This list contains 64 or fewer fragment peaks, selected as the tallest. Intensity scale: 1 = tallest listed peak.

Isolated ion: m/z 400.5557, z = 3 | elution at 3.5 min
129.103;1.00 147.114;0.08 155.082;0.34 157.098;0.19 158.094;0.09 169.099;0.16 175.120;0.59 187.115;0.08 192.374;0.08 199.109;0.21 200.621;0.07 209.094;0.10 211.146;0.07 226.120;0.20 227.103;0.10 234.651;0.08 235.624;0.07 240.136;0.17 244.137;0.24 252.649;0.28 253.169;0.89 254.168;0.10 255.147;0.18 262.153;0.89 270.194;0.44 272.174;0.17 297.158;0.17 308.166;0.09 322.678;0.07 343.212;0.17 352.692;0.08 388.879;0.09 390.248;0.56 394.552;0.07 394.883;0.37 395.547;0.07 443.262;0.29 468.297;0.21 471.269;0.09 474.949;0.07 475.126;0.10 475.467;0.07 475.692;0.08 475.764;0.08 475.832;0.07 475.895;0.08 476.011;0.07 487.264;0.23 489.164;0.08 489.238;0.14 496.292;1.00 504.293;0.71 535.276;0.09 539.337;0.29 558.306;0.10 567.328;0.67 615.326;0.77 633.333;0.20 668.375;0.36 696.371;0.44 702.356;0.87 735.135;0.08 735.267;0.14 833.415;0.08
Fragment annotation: {"175.120": "y(1)", "262.153": "y(2)", "390.248": "y(3)", "504.293": "y(4)", "252.649": "y(4)²⁺", "633.333": "y(5)", "352.692": "y(6)²⁺", "833.415": "y(7)", "270.194": "b(2)", "496.292": "b(4)", "567.328": "b(5)", "696.371": "b(6)", "158.094": "y(1)-NH3", "187.115": "y(3)-NH3²⁺", "487.264": "y(4)-NH3", "615.326": "y(5)-H2O", "308.166": "y(5)-H2O²⁺", "535.276": "y(9)-NH3²⁺", "253.169": "b(2)-NH3", "240.136": "b(4)-NH3²⁺", "468.297": "a(4)", "539.337": "a(5)", "668.375": "a(6)", "394.552": "precursor-H2O³⁺", "394.883": "precursor-NH3³⁺", "199.109": "internal PE-CO", "209.094": "internal PE-H2O", "227.103": "internal PE"}
Match: IRPEAENKSR 90%
Mods: none; Molecular formula: C49H86N18O17; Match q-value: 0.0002

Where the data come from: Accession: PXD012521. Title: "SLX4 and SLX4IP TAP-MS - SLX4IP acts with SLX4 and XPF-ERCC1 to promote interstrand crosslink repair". The sample under study is from Homo sapiens. Sample details: strain: HEK293T; material: cells; treatment: untreated; extract: tandem affinity purification (streptavidin and S-protein beads). The digestion used trypsin. Acquisition: HCD on Q Exactive.